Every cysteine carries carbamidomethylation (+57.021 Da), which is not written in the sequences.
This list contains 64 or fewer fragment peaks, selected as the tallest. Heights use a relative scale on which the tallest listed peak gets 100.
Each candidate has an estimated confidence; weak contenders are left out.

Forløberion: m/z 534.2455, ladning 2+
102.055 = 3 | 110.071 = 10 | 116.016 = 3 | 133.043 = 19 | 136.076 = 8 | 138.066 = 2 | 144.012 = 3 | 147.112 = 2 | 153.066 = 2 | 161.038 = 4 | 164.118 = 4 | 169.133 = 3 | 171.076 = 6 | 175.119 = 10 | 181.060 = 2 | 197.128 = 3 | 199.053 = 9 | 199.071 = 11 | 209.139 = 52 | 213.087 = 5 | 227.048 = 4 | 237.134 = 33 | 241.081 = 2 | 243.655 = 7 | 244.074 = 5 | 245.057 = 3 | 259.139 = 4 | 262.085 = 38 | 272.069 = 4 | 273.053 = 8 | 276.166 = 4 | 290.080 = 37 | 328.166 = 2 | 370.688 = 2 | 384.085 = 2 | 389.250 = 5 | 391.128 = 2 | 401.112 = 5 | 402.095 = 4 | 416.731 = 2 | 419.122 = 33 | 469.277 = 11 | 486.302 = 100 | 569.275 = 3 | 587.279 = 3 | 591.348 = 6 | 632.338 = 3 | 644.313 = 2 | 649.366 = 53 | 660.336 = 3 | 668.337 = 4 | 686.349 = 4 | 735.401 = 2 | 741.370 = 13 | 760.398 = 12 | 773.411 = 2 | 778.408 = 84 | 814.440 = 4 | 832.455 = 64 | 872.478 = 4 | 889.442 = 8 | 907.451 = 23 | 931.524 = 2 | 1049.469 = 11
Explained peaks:
175.119 y1
276.166 y2
389.250 y3
486.302 y4
243.655 y4^2
649.366 y5
778.408 y6
907.451 y7
290.080 b2
419.122 b3
259.139 y2-NH3
469.277 y4-NH3
632.338 y5-NH3
760.398 y6-H2O
889.442 y7-H2O
272.069 b2-H2O
401.112 b3-H2O
133.043 a1
262.085 a2
391.128 a3
102.055 E immonium
136.076 Y immonium
Ranking:
1. CEEYPLTR	confident
Modifications: only the fixed ones | Molecular formula: C45H70N12O16S | Mass error: +1.0 ppm | Backbone bonds with an ion: 7 of 7 | Observed mass: 1066.476 Da
Another precursor seems to contribute: HVPGSPFTVK/2 at m/z 534.80, with y1 147.112, b2 237.134, y5 591.348, y7 735.401, y8 832.455, y9 931.524

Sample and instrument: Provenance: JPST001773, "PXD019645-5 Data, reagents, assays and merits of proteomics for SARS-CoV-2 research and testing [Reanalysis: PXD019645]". The sample was digested using trypsin. MS/MS acquired on Orbitrap Fusion Lumos.